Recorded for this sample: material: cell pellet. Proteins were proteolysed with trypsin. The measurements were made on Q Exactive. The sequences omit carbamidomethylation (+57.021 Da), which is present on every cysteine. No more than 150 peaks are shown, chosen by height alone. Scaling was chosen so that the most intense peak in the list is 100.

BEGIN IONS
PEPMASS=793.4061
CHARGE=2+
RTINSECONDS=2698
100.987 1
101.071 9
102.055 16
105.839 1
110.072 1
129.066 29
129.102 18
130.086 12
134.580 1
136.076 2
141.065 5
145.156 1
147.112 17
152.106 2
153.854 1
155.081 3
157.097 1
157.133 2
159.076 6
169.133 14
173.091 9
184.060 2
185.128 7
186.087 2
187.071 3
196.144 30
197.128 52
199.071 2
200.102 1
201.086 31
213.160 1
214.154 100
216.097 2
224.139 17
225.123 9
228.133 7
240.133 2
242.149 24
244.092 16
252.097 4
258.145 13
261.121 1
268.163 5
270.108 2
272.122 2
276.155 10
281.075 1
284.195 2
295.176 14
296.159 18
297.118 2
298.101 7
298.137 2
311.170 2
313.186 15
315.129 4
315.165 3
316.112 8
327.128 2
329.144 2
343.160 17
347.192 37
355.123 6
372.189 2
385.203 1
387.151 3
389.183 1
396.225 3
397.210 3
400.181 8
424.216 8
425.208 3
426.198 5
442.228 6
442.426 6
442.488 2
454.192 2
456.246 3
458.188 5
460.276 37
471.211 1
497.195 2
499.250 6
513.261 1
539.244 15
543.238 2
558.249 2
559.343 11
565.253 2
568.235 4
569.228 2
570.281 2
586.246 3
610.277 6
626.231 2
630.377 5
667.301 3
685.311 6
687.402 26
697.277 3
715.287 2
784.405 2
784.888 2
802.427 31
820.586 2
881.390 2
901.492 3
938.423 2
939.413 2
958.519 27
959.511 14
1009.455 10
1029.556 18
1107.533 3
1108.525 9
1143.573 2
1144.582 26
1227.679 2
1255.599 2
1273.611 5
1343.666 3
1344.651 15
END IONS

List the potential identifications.
QIAEN[Deamidated]AGVDGAVIAEK
Confidence: high, 99%

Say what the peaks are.
101.071: a1, 102.055: Imm-E, 129.066: AG internal, 129.102: y1-H2O, 130.086: y1-NH3, 147.112: y1, 157.097: GV internal, 157.133: IA-CO internal, 159.076: N[Deamidated]A-CO internal, 173.091: AE-CO internal, 185.128: IA internal, 187.071: N[Deamidated]A internal, 201.086: AE internal, 213.160: VI internal, 214.154: a2, 224.139: b2-H2O, 225.123: b2-NH3, 228.133: AGV internal, 242.149: b2, 244.092: N[Deamidated]AG internal, 258.145: y2-H2O, 272.122: GVD internal, 276.155: y2, 284.195: AVI internal, 295.176: b3-H2O, 296.159: b3-NH3, 298.101: AEN[Deamidated]-H2O internal, 313.186: b3, 316.112: AEN[Deamidated] internal, 329.144: GVDG internal, 343.160: N[Deamidated]AGV internal, 347.192: y3, 387.151: AEN[Deamidated]A internal, 424.216: b4-H2O, 442.228: b4, 460.276: y4, 539.244: b5-H2O, 559.343: y5, 610.277: b6-H2O, 630.377: y6, 667.301: b7-H2O, 685.311: b7, 687.402: y7, 784.405: prec-H2O++, 784.888: prec-NH3++, 802.427: y8, 881.390: b9-H2O, 901.492: y9, 938.423: b10-H2O, 958.519: y10, 1009.455: b11-H2O, 1029.556: y11, 1108.525: b12-H2O, 1144.582: y12, 1273.611: y13, 1344.651: y14

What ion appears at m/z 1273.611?
That's y13 at m/z 1273.611, in other words the last 13 residues (ENAGVDGAVIAEK), charge 1+.